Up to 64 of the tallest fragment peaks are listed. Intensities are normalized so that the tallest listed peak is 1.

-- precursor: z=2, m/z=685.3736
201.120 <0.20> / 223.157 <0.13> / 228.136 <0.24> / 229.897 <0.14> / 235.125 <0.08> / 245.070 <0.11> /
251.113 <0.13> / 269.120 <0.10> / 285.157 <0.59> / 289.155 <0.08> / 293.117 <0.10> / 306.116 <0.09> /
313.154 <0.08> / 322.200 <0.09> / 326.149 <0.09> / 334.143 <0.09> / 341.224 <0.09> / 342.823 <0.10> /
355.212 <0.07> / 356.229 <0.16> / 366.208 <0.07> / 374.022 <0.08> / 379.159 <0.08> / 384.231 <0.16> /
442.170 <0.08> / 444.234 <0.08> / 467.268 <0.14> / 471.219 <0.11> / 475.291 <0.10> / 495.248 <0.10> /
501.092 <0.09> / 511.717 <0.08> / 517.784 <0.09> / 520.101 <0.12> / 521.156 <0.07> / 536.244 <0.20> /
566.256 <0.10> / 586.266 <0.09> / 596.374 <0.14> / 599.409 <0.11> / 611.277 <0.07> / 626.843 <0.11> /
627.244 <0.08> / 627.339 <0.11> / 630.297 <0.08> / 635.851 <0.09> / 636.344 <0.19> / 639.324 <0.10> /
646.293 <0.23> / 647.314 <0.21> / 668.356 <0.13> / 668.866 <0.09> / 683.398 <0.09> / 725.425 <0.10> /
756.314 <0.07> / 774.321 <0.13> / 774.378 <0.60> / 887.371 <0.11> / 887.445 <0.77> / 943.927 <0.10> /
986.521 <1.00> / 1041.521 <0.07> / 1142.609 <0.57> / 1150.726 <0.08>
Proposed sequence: VQGVVLQGGEEVR
Confidence: 99%
Modified residues: none; Calculated monoisotopic mass: 1368.7361 Da; Cleavages seen: 6 of 12; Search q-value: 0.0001; Protein match: Pyridine nucleotide-disulfide oxidoreductase domain-containing protein 2 (Pyroxd2, Q68FT3); Residues: 322-334; Residues the ladder does not order: Q7-R13
Labelled peaks: {"986.521": "y_9", "887.445": "y_8", "774.378": "y_7", "285.157": "b_3", "1142.609": "y_11", "228.136": "b_2", "384.231": "b_4", "356.229": "a_4", "596.374": "b_6", "627.339": "y_12-NH3++", "626.843": "y_12-H2O++", "635.851": "y_12++", "444.234": "y_8++", "366.208": "b_4-H2O"}

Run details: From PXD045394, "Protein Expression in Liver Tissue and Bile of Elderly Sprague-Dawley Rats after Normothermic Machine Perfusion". The sample was taken from Rattus norvegicus. Peptides were produced with trypsin as the protease. The experiment used impact II as its mass spectrometer.